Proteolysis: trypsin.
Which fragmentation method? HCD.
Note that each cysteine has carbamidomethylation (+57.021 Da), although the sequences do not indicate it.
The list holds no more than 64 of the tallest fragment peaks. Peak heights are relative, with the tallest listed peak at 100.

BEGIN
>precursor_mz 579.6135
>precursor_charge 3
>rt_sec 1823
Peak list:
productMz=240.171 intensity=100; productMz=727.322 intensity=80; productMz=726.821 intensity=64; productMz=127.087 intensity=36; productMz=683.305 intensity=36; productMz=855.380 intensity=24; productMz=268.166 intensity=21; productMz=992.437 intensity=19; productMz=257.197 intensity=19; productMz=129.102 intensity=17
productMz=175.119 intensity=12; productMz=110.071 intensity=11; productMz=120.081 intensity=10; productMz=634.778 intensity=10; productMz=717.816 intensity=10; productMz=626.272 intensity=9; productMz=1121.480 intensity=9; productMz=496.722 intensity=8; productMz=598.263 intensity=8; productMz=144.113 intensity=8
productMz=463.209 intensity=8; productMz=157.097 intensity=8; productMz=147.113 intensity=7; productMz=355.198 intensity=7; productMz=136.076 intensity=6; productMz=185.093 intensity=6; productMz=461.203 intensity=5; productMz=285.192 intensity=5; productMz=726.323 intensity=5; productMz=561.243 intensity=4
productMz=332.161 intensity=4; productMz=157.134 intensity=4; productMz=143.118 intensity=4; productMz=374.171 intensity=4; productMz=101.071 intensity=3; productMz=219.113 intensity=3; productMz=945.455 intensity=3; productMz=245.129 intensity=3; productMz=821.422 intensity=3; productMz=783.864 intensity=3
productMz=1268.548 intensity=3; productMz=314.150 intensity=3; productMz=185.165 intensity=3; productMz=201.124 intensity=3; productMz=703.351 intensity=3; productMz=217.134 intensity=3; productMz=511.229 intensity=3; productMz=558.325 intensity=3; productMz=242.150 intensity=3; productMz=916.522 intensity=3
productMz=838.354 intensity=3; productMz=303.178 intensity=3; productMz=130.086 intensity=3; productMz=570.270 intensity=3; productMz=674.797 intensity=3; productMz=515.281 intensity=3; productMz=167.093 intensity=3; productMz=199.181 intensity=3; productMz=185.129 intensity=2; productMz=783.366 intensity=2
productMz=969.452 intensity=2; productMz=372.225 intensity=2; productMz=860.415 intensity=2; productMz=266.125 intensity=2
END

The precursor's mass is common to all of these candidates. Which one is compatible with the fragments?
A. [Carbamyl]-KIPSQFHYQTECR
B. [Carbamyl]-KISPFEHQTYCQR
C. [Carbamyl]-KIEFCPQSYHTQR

The answer is B.

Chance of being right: 0.99
Peak identities: 101.071 immonium Q; 110.071 immonium H; 120.081 immonium F; 136.076 immonium Y; 144.113 a1; 157.097 int. SP-CO; 175.119 y1; 185.093 int. SP; 201.124 int. IS; 217.134 int. PF-CO; 245.129 int. PF; 257.197 a2; 266.125 int. HQ; 268.166 b2-NH3; 285.192 b2; 303.178 y2; 314.150 int. SPF-H2O; 332.161 int. SPF; 355.198 b3-NH3; 372.225 b3; 374.171 int. PFE; 461.203 int. SPFE; 463.209 y3; 496.722 y7²⁺; 511.229 int. PFEH; 561.243 y8²⁺; 626.272 y4; 634.778 y9²⁺; 674.797 y10-NH3²⁺; 683.305 y10²⁺; 726.821 y11²⁺; 727.322 y5; 783.366 y12²⁺; 783.864 y12²⁺ 13C; 838.354 y6-NH3; 855.380 y6; 992.437 y7; 1121.480 y8; 1268.548 y9